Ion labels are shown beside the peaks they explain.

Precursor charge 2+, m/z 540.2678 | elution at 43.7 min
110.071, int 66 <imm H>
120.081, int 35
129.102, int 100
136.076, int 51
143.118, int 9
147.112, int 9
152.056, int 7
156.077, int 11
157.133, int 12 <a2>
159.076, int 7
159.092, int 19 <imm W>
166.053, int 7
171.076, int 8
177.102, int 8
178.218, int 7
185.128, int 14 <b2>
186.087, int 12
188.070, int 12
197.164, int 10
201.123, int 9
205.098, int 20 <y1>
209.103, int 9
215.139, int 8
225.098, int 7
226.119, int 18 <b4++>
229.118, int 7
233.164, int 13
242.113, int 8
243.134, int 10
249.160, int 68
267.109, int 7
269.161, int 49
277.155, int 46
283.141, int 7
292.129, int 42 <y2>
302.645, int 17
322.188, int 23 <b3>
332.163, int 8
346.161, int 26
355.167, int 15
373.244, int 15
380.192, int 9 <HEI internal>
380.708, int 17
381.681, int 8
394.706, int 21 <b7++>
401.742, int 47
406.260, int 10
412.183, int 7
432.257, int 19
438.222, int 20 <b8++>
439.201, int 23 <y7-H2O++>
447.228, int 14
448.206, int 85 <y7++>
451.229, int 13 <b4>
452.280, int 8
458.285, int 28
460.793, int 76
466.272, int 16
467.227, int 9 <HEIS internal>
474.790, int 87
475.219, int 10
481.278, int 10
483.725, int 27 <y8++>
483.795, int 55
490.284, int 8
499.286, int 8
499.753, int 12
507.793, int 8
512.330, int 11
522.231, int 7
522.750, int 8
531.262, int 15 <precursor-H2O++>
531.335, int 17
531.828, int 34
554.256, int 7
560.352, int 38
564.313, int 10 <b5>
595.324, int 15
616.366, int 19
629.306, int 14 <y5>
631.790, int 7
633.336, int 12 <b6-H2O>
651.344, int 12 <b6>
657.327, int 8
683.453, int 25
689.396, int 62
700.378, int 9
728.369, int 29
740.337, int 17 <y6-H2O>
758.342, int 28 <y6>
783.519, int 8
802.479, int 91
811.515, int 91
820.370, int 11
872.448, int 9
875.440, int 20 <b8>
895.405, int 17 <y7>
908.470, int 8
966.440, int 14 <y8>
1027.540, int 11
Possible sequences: {"IAHEISHSW": "99%"}
PTMs: none
Elemental formula: C49H70N14O14
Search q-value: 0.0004
Protein: Leukotriene A-4 hydrolase (LTA4H, P09960)
Position in protein: 294-302
Taxon: Homo sapiens
Measured neutral mass: 1078.521 Da
Order taken from the database: none
Likely interfering peptide: YLLEKSRAV/2 at m/z 539.82, with b2 277.16, y4 432.26, y5 560.35, y6 689.40, y7 802.48

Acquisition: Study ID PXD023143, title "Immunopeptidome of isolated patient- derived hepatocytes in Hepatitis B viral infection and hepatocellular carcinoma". The sample under study is from Homo sapiens. The sample: extract: HLA-I bound peptides (immunoprecipitation). These peptides were analyzed without prior protease digestion. Fragment spectra were generated by HCD and measured on Orbitrap Fusion Lumos.